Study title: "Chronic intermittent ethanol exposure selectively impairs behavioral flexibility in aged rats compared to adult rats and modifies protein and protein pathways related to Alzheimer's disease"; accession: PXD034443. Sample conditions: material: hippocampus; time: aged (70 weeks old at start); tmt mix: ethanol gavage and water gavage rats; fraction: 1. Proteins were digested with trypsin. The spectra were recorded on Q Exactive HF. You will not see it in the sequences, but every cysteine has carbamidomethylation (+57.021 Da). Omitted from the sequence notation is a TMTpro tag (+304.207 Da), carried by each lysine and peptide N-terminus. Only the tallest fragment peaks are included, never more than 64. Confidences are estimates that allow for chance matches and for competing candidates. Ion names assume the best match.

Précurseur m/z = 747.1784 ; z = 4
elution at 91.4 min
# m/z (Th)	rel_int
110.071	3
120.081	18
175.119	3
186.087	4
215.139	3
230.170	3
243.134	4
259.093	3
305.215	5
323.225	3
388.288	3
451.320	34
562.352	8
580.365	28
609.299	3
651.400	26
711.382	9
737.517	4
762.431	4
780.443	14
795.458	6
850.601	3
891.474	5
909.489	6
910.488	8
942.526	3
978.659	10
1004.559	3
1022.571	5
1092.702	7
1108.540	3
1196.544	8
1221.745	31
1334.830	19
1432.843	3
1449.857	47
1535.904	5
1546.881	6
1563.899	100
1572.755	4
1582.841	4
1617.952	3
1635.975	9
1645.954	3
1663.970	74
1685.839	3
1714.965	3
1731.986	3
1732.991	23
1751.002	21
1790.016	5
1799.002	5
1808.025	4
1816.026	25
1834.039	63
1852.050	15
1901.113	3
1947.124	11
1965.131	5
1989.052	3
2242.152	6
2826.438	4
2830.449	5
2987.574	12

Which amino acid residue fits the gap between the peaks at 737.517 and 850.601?
Gap 113.084: leucine or isoleucine (L/I), residue mass 113.084.

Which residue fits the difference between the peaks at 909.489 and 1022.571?
Gap: 113.082 | Match: leucine or isoleucine (L/I) | Residue mass: 113.084

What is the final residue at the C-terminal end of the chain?
Lysine, i.e. K.

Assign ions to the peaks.
| m/z | ion |
|---|---|
| 451.32 | y1 |
| 580.37 | y2 |
| 651.40 | y3 |
| 780.44 | y4 |
| 909.49 | y5 |
| 1022.57 | y6 |
| 737.52 | b1 |
| 850.60 | b2 |
| 978.66 | b3 |
| 1092.70 | b4 |
| 1221.75 | b5 |
| 1334.83 | b6 |
| 1449.86 | b7 |
| 1563.90 | b8 |
| 562.35 | y2-H2O |
| 762.43 | y4-H2O |
| 891.47 | y5-H2O |
| 1004.56 | y6-H2O |
| 1432.84 | b7-NH3 |
| 1546.88 | b8-NH3 |
| 1645.95 | b9-NH3 |
| 1731.99 | b10-H2O |
| 1535.90 | a8 |
| 215.14 | internal TL |
| 243.13 | internal EL |
| 259.09 | internal EE |
| 305.22 | tag ion |

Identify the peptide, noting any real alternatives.
KLQNELDNVSTLLEEAEK
Chance of being right: 0.99
Close rivals: none

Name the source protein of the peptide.
Myosin-10 (Myh10, Q9JLT0), residues 1284 to 1301.

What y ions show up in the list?
y1, y2, y3, y4, y5 and y6.